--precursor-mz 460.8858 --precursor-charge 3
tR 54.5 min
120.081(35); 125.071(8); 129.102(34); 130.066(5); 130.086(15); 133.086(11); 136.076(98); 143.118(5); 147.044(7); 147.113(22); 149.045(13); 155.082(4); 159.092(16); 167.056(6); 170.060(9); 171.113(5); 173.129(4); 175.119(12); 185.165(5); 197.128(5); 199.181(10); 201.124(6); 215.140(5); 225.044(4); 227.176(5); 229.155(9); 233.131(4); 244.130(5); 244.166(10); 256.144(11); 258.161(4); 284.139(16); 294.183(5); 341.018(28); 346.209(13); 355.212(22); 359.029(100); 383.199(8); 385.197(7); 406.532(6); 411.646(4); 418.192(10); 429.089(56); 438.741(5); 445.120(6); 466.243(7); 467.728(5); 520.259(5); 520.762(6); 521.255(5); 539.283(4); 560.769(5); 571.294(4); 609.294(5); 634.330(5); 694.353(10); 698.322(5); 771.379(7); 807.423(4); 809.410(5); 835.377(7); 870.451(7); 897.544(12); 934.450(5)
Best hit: YPWVHEQM[+15.9949]FK (99%)
Chemical formula: C66H89N15O16S | Precursor mass error: +1.7 ppm | Explained intensity: 37% | Cleavages seen: 7 of 9 | Neutral mass: 1379.636 Da | Order not fixed by the main ion series: E6-M8
Fragment ions: 136.076 [imm Y], 120.081 [imm F], 129.102 [y1-18], 147.113 [y1], 159.092 [imm W], 130.086 [y1-17], 418.192 [y6^2], 771.379 [y6-64], 835.377 [y6], 870.451 [y7-64], 406.532 [y9^3], 698.322 [y5], 294.183 [y2], 560.769 [y8^2], 609.294 [y9^2], 467.728 [y7^2], 934.450 [y7], 233.131 [a2]

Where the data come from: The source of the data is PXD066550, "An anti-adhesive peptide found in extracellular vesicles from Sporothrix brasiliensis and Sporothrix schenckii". The sample was taken from Sporothrix sp. Extracellular vesicles were isolated from two sporotrichosis agents, Sporothrix brasiliensis and Sporothrix schenckii, grown on solid medium, and their protein cargo was characterised by label-free proteomics to find shared and species-specific components. Three biological replicates per species were run, mostly in technical duplicate. Cleavage enzyme: trypsin. MS/MS on Orbitrap Exploris 480, fragmentation by HCD.